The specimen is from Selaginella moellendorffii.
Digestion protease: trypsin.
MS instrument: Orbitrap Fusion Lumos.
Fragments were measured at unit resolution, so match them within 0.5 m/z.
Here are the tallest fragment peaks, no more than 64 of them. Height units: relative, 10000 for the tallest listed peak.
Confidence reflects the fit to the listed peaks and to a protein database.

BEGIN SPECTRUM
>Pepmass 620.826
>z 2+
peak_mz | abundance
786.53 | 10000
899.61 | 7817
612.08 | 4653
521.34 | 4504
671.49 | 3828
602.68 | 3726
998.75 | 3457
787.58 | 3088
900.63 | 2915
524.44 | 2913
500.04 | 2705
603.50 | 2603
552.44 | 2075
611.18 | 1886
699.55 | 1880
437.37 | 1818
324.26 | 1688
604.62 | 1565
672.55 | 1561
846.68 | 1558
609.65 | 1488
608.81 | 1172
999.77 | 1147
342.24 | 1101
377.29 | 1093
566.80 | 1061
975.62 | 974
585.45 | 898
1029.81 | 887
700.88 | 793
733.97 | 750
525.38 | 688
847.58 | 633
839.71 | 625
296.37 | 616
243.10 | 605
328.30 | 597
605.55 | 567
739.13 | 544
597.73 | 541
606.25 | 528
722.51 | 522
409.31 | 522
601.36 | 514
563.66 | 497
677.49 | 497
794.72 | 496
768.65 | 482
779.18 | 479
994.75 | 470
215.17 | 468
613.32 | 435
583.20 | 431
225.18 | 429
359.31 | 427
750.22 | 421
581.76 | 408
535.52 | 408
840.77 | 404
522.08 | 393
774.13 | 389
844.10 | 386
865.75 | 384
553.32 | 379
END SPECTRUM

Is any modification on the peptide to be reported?
No modifications to list.

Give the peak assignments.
{"377.29": "y3 +ETK", "524.44": "y4 +F", "671.49": "y5 +F", "786.53": "y6 +D", "899.61": "y7 +L", "998.75": "y8 +V", "500.04": "y8++", "342.24": "b3 +ELV", "359.31": "y3-H2O", "225.18": "b2-H2O", "324.26": "b3-H2O", "437.37": "b4-H2O", "552.44": "b5-H2O", "699.55": "b6-H2O", "846.68": "b7-H2O", "975.62": "b8-H2O", "612.08": "prec-H2O++", "525.38": "y4 iso1", "553.32": "b5-H2O iso1", "672.55": "y5 iso1", "787.58": "y6 iso1", "847.58": "b7-H2O iso1", "900.63": "y7 iso1", "999.77": "y8 iso1"}

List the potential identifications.
ELVLDFFETK
Estimated probability: 99%

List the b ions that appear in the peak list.
b3.